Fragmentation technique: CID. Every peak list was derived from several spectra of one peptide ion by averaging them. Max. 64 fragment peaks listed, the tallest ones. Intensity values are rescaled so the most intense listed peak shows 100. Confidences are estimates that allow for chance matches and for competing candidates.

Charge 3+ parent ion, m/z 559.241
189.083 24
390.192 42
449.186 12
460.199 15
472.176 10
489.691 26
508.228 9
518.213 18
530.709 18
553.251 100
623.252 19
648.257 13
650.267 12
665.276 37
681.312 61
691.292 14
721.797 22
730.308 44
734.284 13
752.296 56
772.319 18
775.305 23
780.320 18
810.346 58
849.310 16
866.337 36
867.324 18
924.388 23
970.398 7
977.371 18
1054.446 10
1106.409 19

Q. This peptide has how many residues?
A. It has 13 residues.

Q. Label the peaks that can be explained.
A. y3 +QDK at 390.192 | y4 +Y at 553.251 | y5 +Q at 681.312 | y6 +E at 810.346 | y7 +N at 924.388 | y11++ at 730.308 | b4 at 460.199 | b5 +Y at 623.252 | b6 +E at 752.296 | b7 +N at 866.337 | y8-H2O++ at 518.213 | y11-NH3++ at 721.797 | y12-NH3++ at 772.319 | b6-H2O at 734.284 | b7-NH3 at 849.310 | b8-H2O at 977.371 | b9-NH3 at 1106.409 | a2 at 189.083 | int. TDKY at 508.228

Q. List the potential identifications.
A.
- DTDKYENEQYQDK - high